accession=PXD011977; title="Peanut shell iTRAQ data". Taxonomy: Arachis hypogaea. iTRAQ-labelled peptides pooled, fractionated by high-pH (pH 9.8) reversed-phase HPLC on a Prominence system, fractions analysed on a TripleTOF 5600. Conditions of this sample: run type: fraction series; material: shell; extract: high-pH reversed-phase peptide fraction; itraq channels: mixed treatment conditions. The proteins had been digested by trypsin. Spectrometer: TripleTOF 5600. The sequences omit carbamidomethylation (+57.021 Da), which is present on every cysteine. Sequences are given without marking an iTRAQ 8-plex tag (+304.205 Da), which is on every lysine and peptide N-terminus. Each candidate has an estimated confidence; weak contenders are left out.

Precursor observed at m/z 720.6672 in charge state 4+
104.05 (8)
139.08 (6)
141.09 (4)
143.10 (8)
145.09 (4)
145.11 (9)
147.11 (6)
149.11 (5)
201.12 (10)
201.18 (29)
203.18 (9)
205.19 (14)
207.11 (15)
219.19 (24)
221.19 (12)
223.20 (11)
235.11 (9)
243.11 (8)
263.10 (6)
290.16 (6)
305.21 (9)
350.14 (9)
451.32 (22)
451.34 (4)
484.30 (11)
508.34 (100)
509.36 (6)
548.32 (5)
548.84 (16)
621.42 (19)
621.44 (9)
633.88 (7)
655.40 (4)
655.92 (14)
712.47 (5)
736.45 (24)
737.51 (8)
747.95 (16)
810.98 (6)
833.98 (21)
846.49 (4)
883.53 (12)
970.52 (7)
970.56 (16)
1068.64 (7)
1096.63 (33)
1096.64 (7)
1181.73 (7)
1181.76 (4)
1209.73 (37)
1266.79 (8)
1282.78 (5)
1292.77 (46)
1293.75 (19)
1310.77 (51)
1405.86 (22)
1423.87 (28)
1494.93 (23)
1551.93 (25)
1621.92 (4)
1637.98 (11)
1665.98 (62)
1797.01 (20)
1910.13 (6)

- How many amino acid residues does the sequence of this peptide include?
  Residue count: 18.

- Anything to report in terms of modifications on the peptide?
  None.

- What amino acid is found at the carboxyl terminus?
  K = lysine.

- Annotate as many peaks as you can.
  104.05 imm(M) | 201.12 internal LS | 235.11 internal SF | 243.11 internal AGN | 451.32 y1 | 484.30 b3++ | 508.34 y2 | 621.42 y3 | 736.45 y4 | 737.51 b1 | 747.95 b8++ | 883.53 y5 | 970.56 y6 | 1096.64 b4 | 1181.73 a5 | 1209.73 b5 | 1282.78 a6 | 1292.77 b6-H2O | 1293.75 b6-NH3 | 1310.77 b6 | 1405.86 b7-H2O | 1423.87 b7 | 1551.93 b9 | 1637.98 a10 | 1665.98 b10 | 1797.01 b11

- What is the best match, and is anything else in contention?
  KTEEITLAGNMLSFDIGK
Certainty: 99%
Other candidates: nothing close